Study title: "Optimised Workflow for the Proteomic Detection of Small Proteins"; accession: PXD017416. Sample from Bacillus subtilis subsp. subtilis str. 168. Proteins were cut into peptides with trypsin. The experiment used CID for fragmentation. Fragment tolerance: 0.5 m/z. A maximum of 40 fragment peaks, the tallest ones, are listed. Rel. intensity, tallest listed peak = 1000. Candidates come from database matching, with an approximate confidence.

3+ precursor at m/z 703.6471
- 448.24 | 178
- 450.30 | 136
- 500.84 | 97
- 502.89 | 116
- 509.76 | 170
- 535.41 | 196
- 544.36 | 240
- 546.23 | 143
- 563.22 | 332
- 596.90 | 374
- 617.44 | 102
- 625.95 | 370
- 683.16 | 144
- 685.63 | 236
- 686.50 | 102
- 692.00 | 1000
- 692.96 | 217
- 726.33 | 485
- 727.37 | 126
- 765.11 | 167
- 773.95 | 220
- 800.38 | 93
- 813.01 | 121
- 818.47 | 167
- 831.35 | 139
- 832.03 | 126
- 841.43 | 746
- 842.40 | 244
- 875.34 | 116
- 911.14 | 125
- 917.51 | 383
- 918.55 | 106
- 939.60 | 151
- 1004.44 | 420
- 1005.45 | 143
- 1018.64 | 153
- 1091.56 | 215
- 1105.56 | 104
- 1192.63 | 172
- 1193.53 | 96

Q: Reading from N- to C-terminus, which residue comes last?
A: Arginine (R).

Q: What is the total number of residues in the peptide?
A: The peptide has 19 residues.

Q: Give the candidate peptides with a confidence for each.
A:
* KVTDTDGTVTSYDYDSEGR, probability 99%

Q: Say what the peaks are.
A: 448.24 -> y4 | 450.30 -> b9-H2O++ | 500.84 -> b10-H2O++ | 502.89 -> y8++ | 509.76 -> b10++ | 544.36 -> b11-H2O++ | 546.23 -> y9++ or y5-NH3 | 563.22 -> y5 | 596.90 -> y10++ | 625.95 -> b12-H2O++ | 726.33 -> y6 | 727.37 -> y6 M+1 | 765.11 -> b14-H2O++ | 773.95 -> b14++ or y14-H2O++ | 800.38 -> b8-H2O | 818.47 -> b8 | 831.35 -> b15++ | 841.43 -> y7 | 842.40 -> y7 M+1 | 917.51 -> b9 | 918.55 -> b9 M+1 | 939.60 -> b17++ | 1004.44 -> y8 | 1005.45 -> y8 M+1 | 1018.64 -> b10 | 1091.56 -> y9 | 1105.56 -> b11 | 1192.63 -> y10 | 1193.53 -> y10 M+1

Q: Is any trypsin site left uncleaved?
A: 1 missed: after K1.

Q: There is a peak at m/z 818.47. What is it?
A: m/z 818.47 corresponds to b8, i.e. the first 8 residues (KVTDTDGT), charge 1+.

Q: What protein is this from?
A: tRNA nuclease WapA (wapA, Q07833), residues 1081 to 1099.